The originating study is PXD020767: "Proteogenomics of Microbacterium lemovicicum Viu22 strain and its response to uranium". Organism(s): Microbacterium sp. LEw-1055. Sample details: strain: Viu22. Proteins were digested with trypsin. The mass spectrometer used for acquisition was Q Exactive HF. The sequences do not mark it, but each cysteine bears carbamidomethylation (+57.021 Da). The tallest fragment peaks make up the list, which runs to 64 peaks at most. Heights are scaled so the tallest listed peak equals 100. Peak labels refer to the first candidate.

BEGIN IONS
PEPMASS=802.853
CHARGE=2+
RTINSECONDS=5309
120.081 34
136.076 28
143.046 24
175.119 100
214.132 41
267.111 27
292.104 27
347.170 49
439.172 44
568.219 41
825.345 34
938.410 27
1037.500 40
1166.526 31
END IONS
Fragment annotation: Y immonium = 136.076 | y(1) = 175.119 | HE internal = 267.111 | y(3) = 347.170 | b(3) = 439.172 | b(4) = 568.219 | y(7) = 825.345 | y(8) = 938.410 | y(9) = 1037.500 | y(10) = 1166.526
Candidates:
* DWHEVLAEYDGDR: 99%
Modified residues: none
Elemental formula: C70H97N19O25
Calculated monoisotopic mass: 1603.6903 Da